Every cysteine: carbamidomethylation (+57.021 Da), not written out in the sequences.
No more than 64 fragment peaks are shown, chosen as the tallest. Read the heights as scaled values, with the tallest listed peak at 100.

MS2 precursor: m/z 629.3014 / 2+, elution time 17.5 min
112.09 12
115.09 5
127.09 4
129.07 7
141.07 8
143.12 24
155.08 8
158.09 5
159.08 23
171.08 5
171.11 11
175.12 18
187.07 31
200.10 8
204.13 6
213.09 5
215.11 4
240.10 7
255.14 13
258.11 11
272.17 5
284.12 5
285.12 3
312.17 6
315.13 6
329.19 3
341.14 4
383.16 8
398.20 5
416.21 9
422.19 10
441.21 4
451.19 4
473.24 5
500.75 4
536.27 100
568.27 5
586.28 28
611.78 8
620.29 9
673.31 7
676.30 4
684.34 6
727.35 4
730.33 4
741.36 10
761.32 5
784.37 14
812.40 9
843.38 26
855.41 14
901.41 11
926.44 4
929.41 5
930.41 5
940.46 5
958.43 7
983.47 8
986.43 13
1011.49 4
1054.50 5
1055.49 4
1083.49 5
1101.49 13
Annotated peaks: 175.12: y1 +R, 272.17: y2 +P, 329.19: y3 +G, 761.32: b8, 929.41: b10 +PA, 986.43: b11 +G, 1083.49: b12 +P, 255.14: y2-NH3, 312.17: y3-NH3, 1054.50: y11-H2O, 1055.49: y11-NH3, 158.09: a2, 215.11: a3, 901.41: a10, 620.29: parent-H2O++, 112.09: immonium R-NH3, 930.41: b10 M+1
First choice: QGGMDGSKPAGPR, probability 85%
Modifications: none
Calculated mass: 1256.5932 Da
Precursor mass error: -3.9 ppm
Share of listed intensity explained: 20%
Bond coverage: 4 of 12
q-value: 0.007
Protein match: Ankyrin repeat and SOCS box protein 9 (ASB9, Q96DX5)
Residues: 5-17
Taxon: Homo sapiens
Order taken from the database: Q1-K8, P9-A10

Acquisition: The sample is from Homo sapiens. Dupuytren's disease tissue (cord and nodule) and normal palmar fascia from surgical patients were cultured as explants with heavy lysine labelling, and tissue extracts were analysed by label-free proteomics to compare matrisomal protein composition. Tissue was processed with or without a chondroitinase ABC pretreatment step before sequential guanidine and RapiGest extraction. Conditions of this sample: material: Dupuytren's cord explant tissue; clinical group: Dupuytren's disease. Proteins were digested with trypsin. Acquisition was done on Q Exactive.